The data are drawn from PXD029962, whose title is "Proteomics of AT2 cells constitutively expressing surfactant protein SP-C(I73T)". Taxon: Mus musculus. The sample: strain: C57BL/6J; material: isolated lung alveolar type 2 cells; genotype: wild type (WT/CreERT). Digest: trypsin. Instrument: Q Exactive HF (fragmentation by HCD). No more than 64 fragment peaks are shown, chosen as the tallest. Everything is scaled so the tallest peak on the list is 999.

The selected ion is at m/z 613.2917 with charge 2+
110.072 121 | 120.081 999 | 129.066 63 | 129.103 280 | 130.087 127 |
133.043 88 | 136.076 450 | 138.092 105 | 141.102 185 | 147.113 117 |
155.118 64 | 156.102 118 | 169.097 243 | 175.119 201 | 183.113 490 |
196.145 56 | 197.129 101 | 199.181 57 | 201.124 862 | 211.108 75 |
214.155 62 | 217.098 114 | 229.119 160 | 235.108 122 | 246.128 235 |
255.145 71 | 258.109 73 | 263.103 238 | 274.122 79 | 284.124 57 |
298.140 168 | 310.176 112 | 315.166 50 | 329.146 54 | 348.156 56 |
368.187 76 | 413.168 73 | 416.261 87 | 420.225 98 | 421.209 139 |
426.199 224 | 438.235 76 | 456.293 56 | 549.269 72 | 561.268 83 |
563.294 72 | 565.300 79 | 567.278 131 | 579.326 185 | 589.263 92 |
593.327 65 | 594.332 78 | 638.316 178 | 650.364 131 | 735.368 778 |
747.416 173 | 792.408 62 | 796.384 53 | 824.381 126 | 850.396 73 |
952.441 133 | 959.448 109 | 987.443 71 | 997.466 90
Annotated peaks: 147.113 y1 | 310.176 y2 | 438.235 y3 | 567.278 y4 | 638.316 y5 | 735.368 y6 | 368.187 y6++ | 850.396 y7 | 997.466 y8 | 229.119 b2 | 129.103 y1-H2O | 130.087 y1-NH3 | 420.225 y3-H2O | 421.209 y3-NH3 | 549.269 y4-H2O | 211.108 b2-H2O | 201.124 a2 | 141.102 PA-CO internal | 169.097 PA internal | 235.108 FD-CO internal | 258.109 EQ internal | 263.103 FD internal | 284.124 DPA internal | 298.140 PAE internal | 329.146 AEQ internal | 413.168 DPAE internal | 426.199 PAEQ internal | 589.263 PAEQY internal | 120.081 Imm-F | 136.076 Imm-Y
Candidate peptides:
* EVFDPAEQYK: 99%
Elemental formula: C56H80N12O19 | Monoisotopic mass: 1224.5663 Da | Mass error: +2.1 ppm | Share of listed intensity explained: 63% | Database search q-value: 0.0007 | Order not shown by the fragments: E1-V2